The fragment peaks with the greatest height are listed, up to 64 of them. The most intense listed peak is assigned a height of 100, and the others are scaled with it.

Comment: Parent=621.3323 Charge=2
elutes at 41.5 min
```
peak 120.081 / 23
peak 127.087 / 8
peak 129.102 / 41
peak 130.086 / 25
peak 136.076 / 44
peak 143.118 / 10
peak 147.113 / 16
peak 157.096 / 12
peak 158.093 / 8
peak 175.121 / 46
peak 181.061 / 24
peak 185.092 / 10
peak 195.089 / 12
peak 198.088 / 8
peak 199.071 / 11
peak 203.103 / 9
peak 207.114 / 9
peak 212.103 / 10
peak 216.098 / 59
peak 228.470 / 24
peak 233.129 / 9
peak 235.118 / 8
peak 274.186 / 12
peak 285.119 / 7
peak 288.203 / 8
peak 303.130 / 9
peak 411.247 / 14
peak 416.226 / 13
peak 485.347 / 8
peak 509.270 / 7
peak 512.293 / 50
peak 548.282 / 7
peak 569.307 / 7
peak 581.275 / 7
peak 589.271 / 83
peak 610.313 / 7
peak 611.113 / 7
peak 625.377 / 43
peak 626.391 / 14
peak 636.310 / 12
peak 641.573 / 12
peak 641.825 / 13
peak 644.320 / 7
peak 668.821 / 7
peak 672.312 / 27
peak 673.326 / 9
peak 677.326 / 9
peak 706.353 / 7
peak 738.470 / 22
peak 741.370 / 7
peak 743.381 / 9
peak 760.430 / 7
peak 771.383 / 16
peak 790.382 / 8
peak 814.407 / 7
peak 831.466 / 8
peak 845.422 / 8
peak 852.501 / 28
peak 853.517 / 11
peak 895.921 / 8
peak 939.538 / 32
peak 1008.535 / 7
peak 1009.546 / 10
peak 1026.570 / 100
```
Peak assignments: 158.09 [y1-NH3], 175.12 [y1], 198.09 [b2-H2O], 199.07 [b2-NH3], 216.10 [b2], 274.19 [y2], 285.12 [b3-H2O], 303.13 [b3], 411.25 [y3], 512.29 [y4], 569.31 [y10-NH3++], 625.38 [y5], 738.47 [y6], 852.50 [y7], 939.54 [y8], 1009.55 [y9-NH3], 1026.57 [y9]
Leading candidate: SQSSNLITHVR
Assignment confidence: very high, 99%
Formula: C51H88N18O18
Monoisotopic mass: 1240.6524 Da
Backbone bonds with an ion: 9 of 10
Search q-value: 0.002
Protein match: Zinc finger protein 629 (ZNF629, Q9UEG4)
Taxon: Homo sapiens
Termini: one end was not made by the enzyme

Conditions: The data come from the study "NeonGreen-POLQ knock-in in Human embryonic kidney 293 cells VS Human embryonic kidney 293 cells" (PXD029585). Species of origin: Homo sapiens. Experimental condition: strain: HEK-293T; material: nuclear extract; extract: mNeonGreen-Trap immunoprecipitation. The digestion used trypsin. Instrument and fragmentation method: Orbitrap Exploris 480, HCD.